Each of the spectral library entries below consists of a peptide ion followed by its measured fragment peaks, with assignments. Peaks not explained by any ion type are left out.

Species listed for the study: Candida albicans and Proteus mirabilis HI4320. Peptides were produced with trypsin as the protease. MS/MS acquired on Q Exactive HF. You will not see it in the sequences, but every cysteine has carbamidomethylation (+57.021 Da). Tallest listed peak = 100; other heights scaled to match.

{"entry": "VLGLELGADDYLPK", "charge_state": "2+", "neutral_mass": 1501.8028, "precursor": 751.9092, "masses": [129.102,136.076,143.118,147.113,171.113,185.165,213.160,215.138,226.154,243.134,244.166,270.181,300.156,357.175,357.250,359.121,413.239,520.309,878.422,991.513], "heights": [20.9,17.6,21.2,11.1,20.4,100.0,44.5,6.2,8.0,8.4,52.5,37.8,18.2,5.3,8.4,7.4,9.7,8.3,13.4,5.5], "ion": ["y1-H2O","immonium Y","internal-LG-CO","y1","internal-LG","a2","b2","internal-LE-CO","y2-H2O","internal-LE","y2","b3","internal-GLE","internal-LGAD","y3","internal-GADD","internal-LGLE","y4","y8","y9"]}
Assignment confidence: 0.99

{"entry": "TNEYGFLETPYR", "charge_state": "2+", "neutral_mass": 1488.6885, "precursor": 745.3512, "masses": [120.081,136.076,175.119,199.072,216.098,244.092,328.111,345.141,418.209,536.281,665.324,778.409,982.501], "heights": [76.7,98.6,61.6,20.8,100.0,22.7,26.8,58.9,55.5,78.8,36.8,43.8,82.3], "ion": ["immonium F","immonium Y","y1","b2-NH3","b2","internal-NE","b3-NH3","b3","y3-NH3","y4","y5","y6","y8"]}
Assignment confidence: 0.99

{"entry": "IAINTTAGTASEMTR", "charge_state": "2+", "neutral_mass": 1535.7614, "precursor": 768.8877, "masses": [157.134,175.119,185.128,188.103,198.087,216.098,228.134,259.139,276.166,298.211,299.170,311.170,329.182,400.219,407.207,536.256,623.277,694.321,795.365,835.371,852.390,923.426,1024.470,1125.515,1221.553,1222.531,1239.560,1352.641], "heights": [61.7,36.3,96.4,11.8,15.3,25.7,29.4,9.9,7.7,10.9,12.5,10.0,10.9,8.9,19.4,9.2,20.5,21.0,18.0,8.1,100.0,88.1,72.5,35.6,10.9,15.0,50.1,8.6], "ion": ["a2","y1","b2","internal-NT-CO","internal-NT-H2O","internal-NT","internal-IN","y2-NH3","y2","b3","internal-AIN","internal-INT-H2O","internal-INT","internal-AINT","y3","y4","y5","y6","y7","y8-NH3","y8","y9","y10","y11","y12-H2O","y12-NH3","y12","y13"]}
Assignment confidence: 0.99

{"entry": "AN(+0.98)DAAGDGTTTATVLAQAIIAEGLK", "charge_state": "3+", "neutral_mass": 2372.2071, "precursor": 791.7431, "masses": [129.102,147.113,159.077,187.071,200.102,258.107,271.141,298.211,301.115,302.098,313.189,317.218,373.137,444.175,446.257,517.297,630.382,743.465,814.505,942.555,1013.593,1126.686], "heights": [44.4,32.4,21.0,61.6,36.4,57.3,24.6,34.5,31.1,100.0,24.3,46.0,42.0,25.7,42.7,64.6,63.1,67.4,55.0,34.9,28.7,32.9], "ion": ["y1-H2O","y1","a2","b2","internal-AQ","internal-DAA","internal-AQA","internal-AII","internal-AGDG","b3","internal-LAQ","y3","b4","b5","y4","y5","y6","y7","y8","y9","y10","y11"]}
Assignment confidence: 0.95